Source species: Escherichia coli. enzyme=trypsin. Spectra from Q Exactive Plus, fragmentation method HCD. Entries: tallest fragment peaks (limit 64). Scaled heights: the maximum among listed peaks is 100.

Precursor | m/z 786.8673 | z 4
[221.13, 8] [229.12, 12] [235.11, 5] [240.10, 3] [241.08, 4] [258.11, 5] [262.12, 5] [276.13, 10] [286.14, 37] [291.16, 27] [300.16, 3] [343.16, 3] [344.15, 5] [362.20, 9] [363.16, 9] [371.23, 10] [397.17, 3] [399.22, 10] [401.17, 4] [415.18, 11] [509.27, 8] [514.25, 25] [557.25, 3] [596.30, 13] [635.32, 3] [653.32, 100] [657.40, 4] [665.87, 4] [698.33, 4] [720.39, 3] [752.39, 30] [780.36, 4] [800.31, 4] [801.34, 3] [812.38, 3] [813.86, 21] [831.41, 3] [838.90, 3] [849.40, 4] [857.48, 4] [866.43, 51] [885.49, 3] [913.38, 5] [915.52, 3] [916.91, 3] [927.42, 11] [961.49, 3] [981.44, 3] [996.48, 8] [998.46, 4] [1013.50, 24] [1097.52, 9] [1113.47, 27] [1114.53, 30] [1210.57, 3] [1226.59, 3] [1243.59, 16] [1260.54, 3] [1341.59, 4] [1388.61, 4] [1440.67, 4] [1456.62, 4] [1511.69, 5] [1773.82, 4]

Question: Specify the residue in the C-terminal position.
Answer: K, lysine.

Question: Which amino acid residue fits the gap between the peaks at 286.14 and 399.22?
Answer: The distance between the peaks is 113.08, which fits the residue mass of leucine or isoleucine (L/I), 113.08.

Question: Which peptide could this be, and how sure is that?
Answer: VADLDPSFHDLTEADFQETFNVGSFASGK (firm, 99%)

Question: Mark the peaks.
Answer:
y3: 291.16
y4: 362.20
y5: 509.27
y6: 596.30
y7: 653.32
y8: 752.39
y9: 866.43
y10: 1013.50
y11: 1114.53
y12: 1243.59
b3: 286.14
b4: 399.22
b5: 514.25
b7: 698.33
b11: 1210.57
b13: 1440.67
b14: 1511.69
b15++: 813.86
y9-NH3: 849.40
y10-NH3: 996.48
y11-NH3: 1097.52
a4: 371.23
int(DL): 229.12
int(SF): 235.11
int(QE-H2O): 240.10
int(QE): 258.11
int(FN): 262.12
int(FQ): 276.13
int(ADL): 300.16
int(DLD): 344.15
int(TFN): 363.16
int(ADLD): 415.18